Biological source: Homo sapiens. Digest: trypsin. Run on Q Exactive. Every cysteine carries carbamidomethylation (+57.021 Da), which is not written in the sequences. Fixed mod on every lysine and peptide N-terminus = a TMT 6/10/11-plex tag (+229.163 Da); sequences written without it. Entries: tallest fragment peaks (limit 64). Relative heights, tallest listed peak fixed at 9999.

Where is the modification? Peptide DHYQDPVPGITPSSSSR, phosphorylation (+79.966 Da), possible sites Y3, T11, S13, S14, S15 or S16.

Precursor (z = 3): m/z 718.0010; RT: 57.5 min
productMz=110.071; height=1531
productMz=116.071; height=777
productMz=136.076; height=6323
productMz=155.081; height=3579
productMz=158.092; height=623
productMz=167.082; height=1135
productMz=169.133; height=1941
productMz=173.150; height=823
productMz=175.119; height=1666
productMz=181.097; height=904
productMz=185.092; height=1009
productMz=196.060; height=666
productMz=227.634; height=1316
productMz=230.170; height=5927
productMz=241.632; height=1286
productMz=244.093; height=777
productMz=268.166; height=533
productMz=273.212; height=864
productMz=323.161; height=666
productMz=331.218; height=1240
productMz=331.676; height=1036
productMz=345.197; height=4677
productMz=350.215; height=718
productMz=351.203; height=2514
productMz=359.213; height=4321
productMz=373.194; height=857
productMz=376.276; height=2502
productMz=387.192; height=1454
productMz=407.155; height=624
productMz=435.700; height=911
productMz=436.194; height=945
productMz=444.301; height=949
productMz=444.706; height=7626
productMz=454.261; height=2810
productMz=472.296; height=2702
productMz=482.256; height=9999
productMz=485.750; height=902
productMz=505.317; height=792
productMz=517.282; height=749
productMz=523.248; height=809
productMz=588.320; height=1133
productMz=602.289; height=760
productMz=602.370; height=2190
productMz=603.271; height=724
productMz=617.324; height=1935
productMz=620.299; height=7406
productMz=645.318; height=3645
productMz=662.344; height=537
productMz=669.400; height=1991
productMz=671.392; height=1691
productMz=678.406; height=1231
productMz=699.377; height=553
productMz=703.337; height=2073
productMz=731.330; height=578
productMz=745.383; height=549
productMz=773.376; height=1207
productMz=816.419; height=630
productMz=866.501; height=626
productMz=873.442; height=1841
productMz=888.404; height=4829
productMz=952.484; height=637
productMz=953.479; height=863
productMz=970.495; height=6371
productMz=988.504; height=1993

It sits on T11: DHYQDPVPGIT[+79.9663]PSSSSR. Checked against y5 at 523.248 and y6 at 620.299: T11 fits, no fit for S13. What is seen for y5 at 523.248 and y6 at 620.299 fits T11 and does not fit S14. Looking at y5 at 523.248 and y6 at 620.299, the match is with T11, not with S15.

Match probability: 0.99
Fragment ions: 110.071 is Imm-H; 136.076 is Imm-Y; 155.081 is int. PG; 158.092 is y1-NH3; 167.082 is int. PS-H2O; 175.119 is y1; 185.092 is int. PS; 230.170 is intact tag; 241.632 is b2++; 244.093 is int. QD; 268.166 is int. PGI; 323.161 is b3++; 345.197 is b1; 351.203 is int. PVPG; 387.192 is b4++; 407.155 is int. YQD; 435.700 is b5-H2O++; 436.194 is b5-NH3++; 444.706 is b5++; 454.261 is a2; 482.256 is b2; 485.750 is y10-H3PO4++; 523.248 is y5; 602.289 is y6-H2O; 603.271 is y6-NH3; 617.324 is a3; 620.299 is y6; 645.318 is b3; 703.337 is y7-H3PO4; 745.383 is a4; 773.376 is b4; 816.419 is y8-H3PO4; 873.442 is y9-H3PO4; 888.404 is b5; 970.495 is y10-H3PO4